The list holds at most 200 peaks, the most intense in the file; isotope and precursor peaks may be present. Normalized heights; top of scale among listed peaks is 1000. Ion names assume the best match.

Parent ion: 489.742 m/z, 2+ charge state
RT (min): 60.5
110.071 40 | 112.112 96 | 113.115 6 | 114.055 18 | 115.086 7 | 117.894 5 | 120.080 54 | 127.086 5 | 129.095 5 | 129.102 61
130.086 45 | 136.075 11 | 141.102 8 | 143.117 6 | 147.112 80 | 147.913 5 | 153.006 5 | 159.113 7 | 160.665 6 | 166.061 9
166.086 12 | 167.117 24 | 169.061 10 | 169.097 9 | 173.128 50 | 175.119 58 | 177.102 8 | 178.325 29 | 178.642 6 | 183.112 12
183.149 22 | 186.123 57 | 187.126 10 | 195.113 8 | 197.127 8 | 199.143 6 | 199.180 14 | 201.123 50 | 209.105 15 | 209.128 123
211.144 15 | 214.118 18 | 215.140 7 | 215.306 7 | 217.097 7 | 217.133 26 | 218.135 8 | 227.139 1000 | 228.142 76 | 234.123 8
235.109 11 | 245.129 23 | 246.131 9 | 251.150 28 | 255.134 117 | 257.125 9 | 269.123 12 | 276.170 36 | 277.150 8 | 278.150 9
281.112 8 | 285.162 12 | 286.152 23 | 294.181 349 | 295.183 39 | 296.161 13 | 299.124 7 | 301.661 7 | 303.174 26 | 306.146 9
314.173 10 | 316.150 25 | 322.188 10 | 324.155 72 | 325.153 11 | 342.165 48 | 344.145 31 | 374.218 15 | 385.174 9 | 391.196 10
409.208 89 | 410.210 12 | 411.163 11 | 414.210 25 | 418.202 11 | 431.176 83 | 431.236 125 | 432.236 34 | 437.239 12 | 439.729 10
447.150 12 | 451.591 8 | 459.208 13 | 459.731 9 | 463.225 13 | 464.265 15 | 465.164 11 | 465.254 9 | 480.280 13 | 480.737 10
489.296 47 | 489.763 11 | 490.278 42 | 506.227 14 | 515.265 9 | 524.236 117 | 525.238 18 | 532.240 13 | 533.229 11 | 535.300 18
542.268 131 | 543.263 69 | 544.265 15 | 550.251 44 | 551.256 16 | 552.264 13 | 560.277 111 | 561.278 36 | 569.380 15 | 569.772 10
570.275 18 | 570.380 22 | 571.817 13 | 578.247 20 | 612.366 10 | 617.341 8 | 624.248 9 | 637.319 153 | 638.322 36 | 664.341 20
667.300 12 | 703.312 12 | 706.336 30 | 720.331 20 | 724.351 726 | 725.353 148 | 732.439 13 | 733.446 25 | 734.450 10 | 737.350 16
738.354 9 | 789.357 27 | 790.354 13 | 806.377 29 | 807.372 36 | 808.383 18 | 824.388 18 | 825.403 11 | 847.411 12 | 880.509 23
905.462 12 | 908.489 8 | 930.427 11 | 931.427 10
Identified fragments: y1 = 147.112, y2 = 294.181, y3 = 409.208, y4 = 524.236, y5 = 637.319, y6 = 724.351, b2 = 255.134, b3 = 342.165, b5 = 570.275, y1-H2O = 129.102, y1-NH3 = 130.086, y2-H2O = 276.170, y3-H2O = 391.196, y4-H2O = 506.227, y6-H2O = 706.336, b3-H2O = 324.155, b4-H2O = 437.239, a1 = 114.055, a2 = 227.139, a3 = 314.173, prec-H2O++ = 480.737, int LS-CO = 173.128, int LS-H2O = 183.112, int LS = 201.123, int SLD = 316.150, int LDD = 344.145, int SLDD = 431.176, imm. F = 120.080, a2 isotope = 228.142, y2 isotope = 295.183, y3 isotope = 410.210, y4 isotope = 525.238, y5 isotope = 638.322, y6 isotope = 725.353
Possible sequences:
1. (+26.02)-DLSLDDFK	85%
Calculated mass: 977.4706 Da; Share of listed intensity explained: 61%; Bonds covered: 6 of 7; Measured neutral mass: 977.469 Da; Residues whose order the peaks leave open: D1-L2

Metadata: Sample organism: Homo sapiens. Experimental condition: strain: HEK293T; material: cells; treatment: bait: NME4. The proteins underwent trypsin digestion. Instrument and fragmentation method: Q Exactive HF, HCD.